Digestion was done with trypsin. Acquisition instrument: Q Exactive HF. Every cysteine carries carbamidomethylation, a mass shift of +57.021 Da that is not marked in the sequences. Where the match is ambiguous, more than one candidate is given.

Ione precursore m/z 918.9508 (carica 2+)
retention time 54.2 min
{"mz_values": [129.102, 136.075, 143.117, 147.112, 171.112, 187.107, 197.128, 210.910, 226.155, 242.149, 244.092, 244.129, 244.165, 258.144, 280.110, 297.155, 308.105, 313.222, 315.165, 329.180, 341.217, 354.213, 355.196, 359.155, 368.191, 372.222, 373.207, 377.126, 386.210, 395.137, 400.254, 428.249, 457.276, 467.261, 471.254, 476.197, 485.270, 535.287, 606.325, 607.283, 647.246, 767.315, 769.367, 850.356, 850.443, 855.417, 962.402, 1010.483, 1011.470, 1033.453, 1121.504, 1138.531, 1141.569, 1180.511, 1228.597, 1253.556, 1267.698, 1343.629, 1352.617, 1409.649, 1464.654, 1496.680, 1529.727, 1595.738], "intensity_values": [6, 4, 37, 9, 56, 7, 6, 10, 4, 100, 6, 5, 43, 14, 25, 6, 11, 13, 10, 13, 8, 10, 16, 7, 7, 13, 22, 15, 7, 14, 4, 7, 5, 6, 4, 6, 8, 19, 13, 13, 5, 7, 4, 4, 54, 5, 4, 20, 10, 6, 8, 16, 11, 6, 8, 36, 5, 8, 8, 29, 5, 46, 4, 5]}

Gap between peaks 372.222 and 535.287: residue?
Gap of 163.065 observed, consistent with residue mass 163.063 for tyrosine (Y).

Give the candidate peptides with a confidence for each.
GIAVSGVDQCPFAYQPK - near certain

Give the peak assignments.
* 129.10 = y1-H2O+
* 136.08 = imm Y
* 143.12 = a2+
* 147.11 = y1+
* 171.11 = b2+
* 187.11 = internal VS
* 226.16 = y2-H2O+
* 242.15 = b3+
* 244.09 = internal DQ
* 244.13 = internal VSG
* 244.17 = y2+
* 258.14 = internal AVS
* 313.22 = a4+
* 315.17 = internal AVSG
* 341.22 = b4+
* 354.21 = y3-H2O+
* 355.20 = y3-NH3+
* 359.16 = internal SGVD
* 372.22 = y3+
* 400.25 = a5+
* 428.25 = b5+
* 457.28 = a6+
* 467.26 = b6-H2O+
* 476.20 = internal CPFA
* 485.27 = b6+
* 535.29 = y4+
* 606.33 = y5+
* 607.28 = internal PFAYQ
* 850.44 = y7+
* 1010.48 = y8+
* 1121.50 = y9-NH3+
* 1138.53 = y9+
* 1253.56 = y10+
* 1352.62 = y11+
* 1409.65 = y12+
* 1496.68 = y13+
* 1595.74 = y14+